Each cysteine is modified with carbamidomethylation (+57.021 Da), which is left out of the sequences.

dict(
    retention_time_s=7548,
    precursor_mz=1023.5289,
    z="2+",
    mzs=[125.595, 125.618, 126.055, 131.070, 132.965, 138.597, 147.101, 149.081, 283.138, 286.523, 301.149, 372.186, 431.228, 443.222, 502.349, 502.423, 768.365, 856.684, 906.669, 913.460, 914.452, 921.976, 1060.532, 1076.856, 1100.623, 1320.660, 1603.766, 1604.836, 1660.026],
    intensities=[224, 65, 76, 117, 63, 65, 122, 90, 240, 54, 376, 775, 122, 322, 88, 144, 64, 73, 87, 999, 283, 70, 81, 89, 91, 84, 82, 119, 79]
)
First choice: [Carbamyl]-GTVAAPSVFIFPPSDEQLK (40%)
Identified fragments:
b3-H2O: 283.138
b3: 301.149
b4: 372.186
PSVF internal: 431.228
b5: 443.222
y8: 913.460
y9: 1060.532

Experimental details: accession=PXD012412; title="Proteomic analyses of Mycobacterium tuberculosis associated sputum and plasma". Species listed for the study: Mycobacterium tuberculosis and Homo sapiens. Experimental condition: extract: FASP tryptic digest. The sample was digested using trypsin. Spectra were acquired by HCD fragmentation; the instrument was Q Exactive.